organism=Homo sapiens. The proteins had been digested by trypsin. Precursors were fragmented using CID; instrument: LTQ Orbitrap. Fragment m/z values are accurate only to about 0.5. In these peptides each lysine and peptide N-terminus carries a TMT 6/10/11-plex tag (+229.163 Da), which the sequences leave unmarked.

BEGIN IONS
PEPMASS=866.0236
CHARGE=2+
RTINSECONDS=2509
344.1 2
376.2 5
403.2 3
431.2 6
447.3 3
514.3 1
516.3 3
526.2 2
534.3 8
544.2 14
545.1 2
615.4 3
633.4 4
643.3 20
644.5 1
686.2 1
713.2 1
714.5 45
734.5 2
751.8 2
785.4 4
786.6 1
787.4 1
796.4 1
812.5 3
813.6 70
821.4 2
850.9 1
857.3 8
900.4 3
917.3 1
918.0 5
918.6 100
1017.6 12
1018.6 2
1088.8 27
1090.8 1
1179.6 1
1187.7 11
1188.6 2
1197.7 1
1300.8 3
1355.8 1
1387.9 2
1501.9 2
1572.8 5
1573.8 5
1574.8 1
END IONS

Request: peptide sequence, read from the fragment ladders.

Given a precursor m/z of 866.0236 and a charge of 2+, the neutral mass equals 1730.033 Da.

The y-ion series, read from the C-terminus, with a start of 19.018 (water plus a proton):
y1 376.2: +357.2 = K(+229.16)
y2 447.3: +71.1 = A
y3 534.3: +87.0 = S
y4 633.4: +99.1 = V
y(n) 918.6: +285.2 = perhaps E + R, or V + W (order unknown)
y(n) 1017.6: +99.0 = V
y(n) 1088.8: +71.2 = A
y(n) 1187.7: +98.9 = V
y(n) 1300.8: +113.1 = L/I
y(n) 1387.9: +87.1 = S
Last y ion to MH+: 343.1 = N with the terminal +229.16

b ladder, starting at 1.007 for a proton, read from the N-terminus:
b1 344.1: +343.1 = N with the terminal +229.16
b2 431.2: +87.1 = S
b3 544.2: +113.0 = L/I
b4 643.3: +99.1 = V
b5 714.5: +71.2 = A
b6 813.6: +99.1 = V
b(n) 1197.7: +384.1 = an open gap
b(n) 1355.8: +158.1 = perhaps A + S, or G + T (order unknown)
The last b ion falls 357.2 short of MH+ minus water, which corresponds to K(+229.16)

Putting the steps together: NSLVAV<gap 285.2>VSAK. This is not a full sequence. L stands for leucine or isoleucine, which have the same mass.

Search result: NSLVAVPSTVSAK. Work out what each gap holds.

Gap 285.2 -> PST (285.132)
The whole peptide comes to 1730.034 Da, against 1730.033 measured.

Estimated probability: 99%
Fragment ions: {"b1": 344.1, "y1": 376.2, "a2": 403.2, "b2": 431.2, "y2": 447.3, "y3": 534.3, "b3": 544.2, "b3 M+1": 545.1, "y4": 633.4, "b4": 643.3, "b4 M+1": 644.5, "b5": 714.5, "a6": 785.4, "b6-NH3": 796.4, "b6": 813.6, "p-H2O++": 857.3, "y7-H2O": 900.4, "y7": 918.6, "y8": 1017.6, "y8 M+1": 1018.6, "y9": 1088.8, "y10": 1187.7, "y10 M+1": 1188.6, "b10": 1197.7, "y11": 1300.8, "b12": 1355.8, "y12": 1387.9}